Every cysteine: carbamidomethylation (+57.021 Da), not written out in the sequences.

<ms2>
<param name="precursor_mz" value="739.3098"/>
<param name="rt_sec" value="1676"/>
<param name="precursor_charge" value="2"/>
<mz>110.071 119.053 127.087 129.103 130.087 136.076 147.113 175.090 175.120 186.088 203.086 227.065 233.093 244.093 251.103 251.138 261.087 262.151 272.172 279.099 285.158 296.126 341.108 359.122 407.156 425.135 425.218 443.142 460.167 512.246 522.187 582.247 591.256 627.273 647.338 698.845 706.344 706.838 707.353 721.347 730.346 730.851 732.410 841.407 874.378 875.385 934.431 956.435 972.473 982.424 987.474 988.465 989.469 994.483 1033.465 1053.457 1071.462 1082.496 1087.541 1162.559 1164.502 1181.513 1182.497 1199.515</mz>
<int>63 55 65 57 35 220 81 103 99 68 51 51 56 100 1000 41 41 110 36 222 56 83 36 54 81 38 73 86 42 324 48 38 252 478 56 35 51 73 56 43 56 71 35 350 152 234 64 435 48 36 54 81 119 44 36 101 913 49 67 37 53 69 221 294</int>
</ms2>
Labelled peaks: 175.120 (y1 +R); 262.151 (y2 +S); 425.218 (y3 +Y); 512.246 (y4 +S); 627.273 (y5 +D); 841.407 (y7 +TL); 956.435 (y8 +D); 1071.462 (y9 +D); 1199.515 (y10 +Q); 279.099 (b2 +DY); 407.156 (b3 +Q); 522.187 (b4 +D); 1053.457 (y9-18); 1181.513 (y10-18); 1182.497 (y10-17); 591.256 (y10-18^2+); 261.087 (b2-18); 251.103 (a2); 244.093 (int. QD); 359.122 (int. QDD); 460.167 (int. QDDT); 136.076 (imm(Y))
Proposed sequence: DYQDDTLDSYSR, 0.99
Modified residues: none
Formula: C61H88N16O27
Calculated monoisotopic mass: 1476.6005 Da
Intensity explained: 68%
Cleavages seen: 9 of 11
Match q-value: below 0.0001
Protein's organism: Mus musculus
Observed mass: 1476.605 Da

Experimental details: The sample material stems from Mus musculus. Nuclear/cytoplasmic protein kit extraction, sonication, acetone precipitation, trypsin digestion, DTT/IAA; nanoLC (EASY-nLC 1200, 25 cm C18, 90 min gradient) on Orbitrap Exploris 480 with FAIMS (-45/-65 V), DDA top-25 HCD. Sample conditions: material: primary myoblasts; genotype: floxed control (Tnf flox); time: 2 days differentiation; extract: nuclear protein fraction. Proteolysis was carried out with trypsin. Instrument and fragmentation method: Orbitrap Exploris 480, HCD.